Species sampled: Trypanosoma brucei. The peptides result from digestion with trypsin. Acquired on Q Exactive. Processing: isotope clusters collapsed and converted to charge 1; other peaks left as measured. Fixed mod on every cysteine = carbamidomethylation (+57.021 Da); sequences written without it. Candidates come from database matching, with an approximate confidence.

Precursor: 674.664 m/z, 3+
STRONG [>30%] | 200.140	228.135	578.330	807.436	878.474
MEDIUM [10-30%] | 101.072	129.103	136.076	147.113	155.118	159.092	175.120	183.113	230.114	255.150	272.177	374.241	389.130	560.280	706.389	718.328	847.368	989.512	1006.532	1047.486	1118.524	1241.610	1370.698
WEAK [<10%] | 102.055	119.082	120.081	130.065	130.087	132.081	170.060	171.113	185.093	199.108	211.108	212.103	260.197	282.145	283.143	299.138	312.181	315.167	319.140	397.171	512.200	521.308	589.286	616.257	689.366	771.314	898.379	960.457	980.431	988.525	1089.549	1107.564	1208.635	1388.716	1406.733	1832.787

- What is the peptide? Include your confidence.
    NLSGEDPTTTQATQGFNIK 0.99

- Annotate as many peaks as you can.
  101.072 (imm. Q), 102.055 (imm. E), 120.081 (imm. F), 129.103 (y1-H2O), 130.087 (y1-NH3), 147.113 (y1), 171.113 (internal-PT-CO), 199.108 (internal-PT), 200.140 (a2), 211.108 (b2-NH3), 212.103 (internal-TQ-H2O), 228.135 (b2), 230.114 (internal-TQ), 260.197 (y2), 315.167 (b3), 319.140 (internal-GFN), 374.241 (y3), 389.130 (internal-SGED), 521.308 (y4), 578.330 (y5), 616.257 (b6), 689.366 (y6-NH3), 706.389 (y6), 807.436 (y7), 878.474 (y8), 898.379 (b9-NH3), 988.525 (y9-H2O), 989.512 (y9-NH3), 1006.532 (y9), 1208.635 (y11), 1388.716 (y13-H2O), 1406.733 (y13)

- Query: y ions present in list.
  y1, y2, y3, y4, y5, y6, y7, y8, y9, y11 and y13.

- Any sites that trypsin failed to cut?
  None present.